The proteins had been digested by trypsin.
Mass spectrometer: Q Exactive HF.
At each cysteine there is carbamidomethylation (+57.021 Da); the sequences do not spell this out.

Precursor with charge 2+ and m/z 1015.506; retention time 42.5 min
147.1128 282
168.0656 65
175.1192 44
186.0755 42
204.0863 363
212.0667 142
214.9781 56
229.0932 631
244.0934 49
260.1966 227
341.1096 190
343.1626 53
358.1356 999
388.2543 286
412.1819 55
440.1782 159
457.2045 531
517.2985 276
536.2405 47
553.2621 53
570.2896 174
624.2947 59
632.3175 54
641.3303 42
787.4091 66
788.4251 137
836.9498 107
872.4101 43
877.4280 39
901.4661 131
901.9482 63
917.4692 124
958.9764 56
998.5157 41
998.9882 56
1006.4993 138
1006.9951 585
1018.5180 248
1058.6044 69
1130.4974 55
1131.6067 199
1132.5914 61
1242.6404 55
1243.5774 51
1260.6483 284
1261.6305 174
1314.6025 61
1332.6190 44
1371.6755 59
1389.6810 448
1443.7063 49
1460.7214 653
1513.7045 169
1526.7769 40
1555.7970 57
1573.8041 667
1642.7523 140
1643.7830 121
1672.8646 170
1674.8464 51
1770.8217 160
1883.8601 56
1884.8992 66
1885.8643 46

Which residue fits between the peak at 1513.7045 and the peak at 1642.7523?
Taking the difference yields 129.0478, in agreement with glutamate (E), residue mass 129.0426.

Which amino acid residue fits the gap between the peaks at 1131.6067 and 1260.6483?
The spacing comes out at 129.0416. That corresponds to glutamate (E), residue mass 129.0426.

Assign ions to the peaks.
147.11: y1 +K | 260.20: y2 +L | 388.25: y4 +GA | 517.30: y5 +E | 632.32: y6 +D | 788.43: y7 +R | 917.47: y8 +E | 1018.52: y9 +T | 1131.61: y10 +I | 1260.65: y11 +E | 1389.68: y12 +E | 1460.72: y13 +A | 1573.80: y14 +L | 787.41: y14++ | 1672.86: y15 +V | 836.95: y15++ | 901.47: y16++ +E | 229.09: b2 +NN | 358.14: b3 +E | 457.20: b4 +V | 570.29: b5 +L | 641.33: b6 +A | 1513.70: b13 | 1642.75: b14 +E | 1770.82: b16 +GA | 1242.64: y11-H2O | 1371.68: y12-H2O | 1443.71: y13-NH3 | 1555.80: y14-H2O | 212.07: b2-NH3 | 341.11: b3-NH3 | 440.18: b4-NH3 | 553.26: b5-NH3 | 624.29: b6-NH3 | 1006.50: p-H2O++ | 1007.00: p-NH3++ | 244.09: internal NE | 343.16: internal NEV

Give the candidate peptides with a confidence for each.
NNEVLAEEITERDEGALK
ID confidence: 99%
Also possible: none

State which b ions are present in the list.
b2, b3, b4, b5, b6, b13, b14 and b16.

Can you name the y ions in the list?
y1, y2, y4, y5, y6, y7, y8, y9, y10, y11, y12, y13, y14, y15 and y16.